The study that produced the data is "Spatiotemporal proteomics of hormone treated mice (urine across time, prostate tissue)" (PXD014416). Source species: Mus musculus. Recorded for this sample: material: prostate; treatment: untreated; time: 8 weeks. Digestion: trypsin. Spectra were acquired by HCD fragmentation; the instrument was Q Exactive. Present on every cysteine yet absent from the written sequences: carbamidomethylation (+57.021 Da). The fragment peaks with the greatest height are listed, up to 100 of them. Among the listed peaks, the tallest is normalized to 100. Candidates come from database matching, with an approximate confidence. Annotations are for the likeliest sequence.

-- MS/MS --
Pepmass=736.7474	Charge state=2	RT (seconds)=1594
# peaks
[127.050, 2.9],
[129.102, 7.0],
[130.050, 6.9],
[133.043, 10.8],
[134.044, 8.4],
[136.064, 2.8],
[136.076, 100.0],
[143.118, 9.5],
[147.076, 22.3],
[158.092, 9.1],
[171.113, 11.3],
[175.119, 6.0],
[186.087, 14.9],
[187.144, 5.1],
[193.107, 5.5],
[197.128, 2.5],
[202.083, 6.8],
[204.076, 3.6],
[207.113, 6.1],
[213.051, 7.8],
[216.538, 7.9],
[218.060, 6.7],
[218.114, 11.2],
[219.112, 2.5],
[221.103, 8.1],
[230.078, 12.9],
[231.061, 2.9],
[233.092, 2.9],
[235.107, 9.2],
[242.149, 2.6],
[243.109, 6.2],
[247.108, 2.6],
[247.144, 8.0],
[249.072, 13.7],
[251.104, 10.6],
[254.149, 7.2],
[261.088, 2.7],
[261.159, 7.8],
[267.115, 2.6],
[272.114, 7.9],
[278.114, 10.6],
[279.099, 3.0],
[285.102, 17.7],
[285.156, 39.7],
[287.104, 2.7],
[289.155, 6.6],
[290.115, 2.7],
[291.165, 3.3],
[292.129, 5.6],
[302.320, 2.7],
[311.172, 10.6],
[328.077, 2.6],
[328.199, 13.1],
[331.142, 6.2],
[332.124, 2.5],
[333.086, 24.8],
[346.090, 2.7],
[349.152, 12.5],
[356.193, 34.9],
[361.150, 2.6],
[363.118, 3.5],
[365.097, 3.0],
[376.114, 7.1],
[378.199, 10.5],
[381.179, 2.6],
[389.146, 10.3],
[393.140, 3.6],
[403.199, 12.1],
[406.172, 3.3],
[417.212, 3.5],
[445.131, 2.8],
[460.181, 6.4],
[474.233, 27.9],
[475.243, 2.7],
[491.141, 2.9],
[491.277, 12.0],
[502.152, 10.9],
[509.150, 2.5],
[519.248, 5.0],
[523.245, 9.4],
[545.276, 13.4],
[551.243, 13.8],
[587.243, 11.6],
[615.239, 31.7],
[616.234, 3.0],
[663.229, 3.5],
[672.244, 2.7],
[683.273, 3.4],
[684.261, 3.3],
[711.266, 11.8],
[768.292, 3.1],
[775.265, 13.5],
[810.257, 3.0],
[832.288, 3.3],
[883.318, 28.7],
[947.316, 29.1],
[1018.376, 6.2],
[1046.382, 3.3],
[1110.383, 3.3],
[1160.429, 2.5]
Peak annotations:
133.043	immonium C(cam)
134.044	y1
136.076	immonium Y
221.103	b2-CH4SO
231.061	y2-H2O
249.072	y2
285.102	b2
331.142	int. CGL
333.086	int. CGD
346.090	y3-NH3
363.118	y3
365.097	int. M[Oxidation]CG
393.140	int. DYN
445.131	b3
502.152	b4
509.150	y4-NH3
551.243	b5-CH4SO
587.243	a5
615.239	b5
711.266	b6-CH4SO
768.292	b7-CH4SO
775.265	b6
832.288	b7
883.318	b8-CH4SO
947.316	b8
1046.382	b9-CH4SO
1110.383	b9
1160.429	b10-CH4SO
Leading candidate: HM[Oxidation]CGLCGDYNDD
Assignment confidence: 98%
Modified residues: oxidation on M2
Monoisotopic mass: 1471.4803 Da
Intensity explained: 41%
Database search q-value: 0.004
Protein match: Mucin-2 (Fcgbpl1, E9PVG8)
Species: Mus musculus
Neutral mass: 1471.480 Da
Cleavage: one end was not made by the enzyme